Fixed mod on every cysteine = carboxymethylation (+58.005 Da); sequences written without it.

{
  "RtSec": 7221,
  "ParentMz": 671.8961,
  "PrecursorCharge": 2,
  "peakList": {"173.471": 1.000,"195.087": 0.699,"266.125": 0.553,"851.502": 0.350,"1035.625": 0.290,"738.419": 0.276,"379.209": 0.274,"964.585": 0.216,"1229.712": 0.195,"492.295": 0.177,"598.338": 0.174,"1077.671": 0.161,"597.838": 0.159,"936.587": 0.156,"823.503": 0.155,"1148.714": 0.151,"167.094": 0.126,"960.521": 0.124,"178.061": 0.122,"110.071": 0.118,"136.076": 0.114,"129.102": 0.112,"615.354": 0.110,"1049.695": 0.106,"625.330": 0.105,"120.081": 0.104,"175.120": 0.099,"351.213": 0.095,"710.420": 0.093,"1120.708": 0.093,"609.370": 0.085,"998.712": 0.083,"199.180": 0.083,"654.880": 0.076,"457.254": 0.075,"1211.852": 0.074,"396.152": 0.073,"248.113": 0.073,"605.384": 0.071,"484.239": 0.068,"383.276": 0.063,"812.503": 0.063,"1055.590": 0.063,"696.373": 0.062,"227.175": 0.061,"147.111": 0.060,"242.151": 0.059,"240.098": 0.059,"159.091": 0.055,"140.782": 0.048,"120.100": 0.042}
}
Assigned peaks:
y(1)+ +R: 175.120
y(4)+ +GFL: 492.295
y(5)+ +L: 605.384
y(8)+ +PEE: 960.521
y(10)+ +LR: 1229.712
y(10)++: 615.354
b(2)+ +IL: 227.175
b(3)+ +R: 383.276
b(5)+ +PE: 609.370
b(6)+ +E: 738.419
b(7)+ +L: 851.502
b(9)+ +GF: 1055.590
a(2)+: 199.180
a(6)+: 710.420
a(7)+: 823.503
immonium F: 120.081
Putative peptide: ILRPEELGFLR 99%
Organism: Homo sapiens | Neutral mass: 1341.778 Da | Residues whose order the peaks leave open: P4-E5, G8-F9

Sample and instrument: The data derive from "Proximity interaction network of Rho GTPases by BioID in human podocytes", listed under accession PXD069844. The biological source of the sample is Homo sapiens. Sample conditions: material: immortalized podocytes, streptavidin pulldown. The enzyme used for digestion was trypsin. Recorded on Orbitrap Fusion.